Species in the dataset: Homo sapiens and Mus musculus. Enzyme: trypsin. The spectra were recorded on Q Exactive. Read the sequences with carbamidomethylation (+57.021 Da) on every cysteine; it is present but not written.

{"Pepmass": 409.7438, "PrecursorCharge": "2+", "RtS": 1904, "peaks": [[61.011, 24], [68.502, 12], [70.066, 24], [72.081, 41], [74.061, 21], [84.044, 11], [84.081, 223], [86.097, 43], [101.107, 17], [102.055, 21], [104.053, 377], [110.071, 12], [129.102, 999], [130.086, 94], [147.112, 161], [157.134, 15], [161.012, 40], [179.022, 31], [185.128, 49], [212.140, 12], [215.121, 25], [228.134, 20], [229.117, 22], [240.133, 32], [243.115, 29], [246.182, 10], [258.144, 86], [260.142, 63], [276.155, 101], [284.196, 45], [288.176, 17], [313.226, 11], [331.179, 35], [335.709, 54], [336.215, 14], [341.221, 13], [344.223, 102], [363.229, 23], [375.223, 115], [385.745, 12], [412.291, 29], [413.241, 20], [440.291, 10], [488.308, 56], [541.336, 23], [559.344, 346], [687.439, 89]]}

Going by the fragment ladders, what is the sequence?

Converting the precursor at m/z 409.7438 (2+) to neutral mass gives 817.473 Da.

From the C-terminus, the y series, with water plus one proton (19.018) as its origin:
y1 147.112: +128.094 = K
y2 276.155: +129.043 = E
y3 375.223: +99.068 = V
y4 488.308: +113.085 = L/I
y5 559.344: +71.036 = A
y6 687.439: +128.095 = K
From: last y ion; to: whole peptide (MH+); difference: 131.04 = M

b series, N-terminal end first, starting from the mass of a proton (1.007):
b2 260.142: +259.135 = a gap (could be K + M, in either order)
b3 331.179: +71.037 = A

The matching peptide is MKAIVEK; 817.473 Da is its calculated mass. These steps cannot tell L from I.

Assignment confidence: 0.99
Fragment annotation: imm. V (72.081) | imm. E-H2O (84.044) | imm. K-NH3 (84.081) | imm. L/I (86.097) | imm. K (101.107) | imm. E (102.055) | imm. M (104.053) | y1-H2O (129.102) | y1-NH3 (130.086) | y1 (147.112) | internal AI-CO (157.134) | internal AI (185.128) | internal VE (229.117) | b2-NH3 (243.115) | y2-H2O (258.144) | b2 (260.142) | y2 (276.155) | internal AIV (284.196) | b3 (331.179) | y6-NH3++ (335.709) | y6++ (344.223) | y3 (375.223) | internal KAIV (412.291) | internal AIVE (413.241) | y4 (488.308) | y5-H2O (541.336) | y5 (559.344) | y6 (687.439)